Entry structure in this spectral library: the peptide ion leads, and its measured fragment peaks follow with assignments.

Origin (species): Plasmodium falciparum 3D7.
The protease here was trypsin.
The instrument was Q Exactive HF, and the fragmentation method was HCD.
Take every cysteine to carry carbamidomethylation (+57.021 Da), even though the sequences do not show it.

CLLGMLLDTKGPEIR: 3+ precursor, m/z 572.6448
120.081, 283
127.075, 66
129.102, 338
130.086, 78
133.043, 205 a1
133.086, 68
136.075, 85
147.113, 89
155.118, 152
161.038, 136
161.074, 52 int GM-CO
175.119, 128 y1
183.112, 86
189.069, 110 int GM
199.180, 91 int LL-CO
201.106, 82
201.124, 60
212.102, 96
217.135, 81
227.175, 73 int LL
229.097, 190
232.063, 69
246.127, 1000 a2
248.105, 61
257.131, 83
267.145, 60
274.123, 162 b2
288.203, 232 y2
302.153, 246 int LGM
319.110, 67
487.246, 50
489.251, 215
514.299, 85 y4
699.414, 130 y6
750.919, 63
800.459, 290 y7
915.491, 296 y8
1028.579, 194 y9
1029.570, 92
1141.671, 64 y10
Est. probability: 99%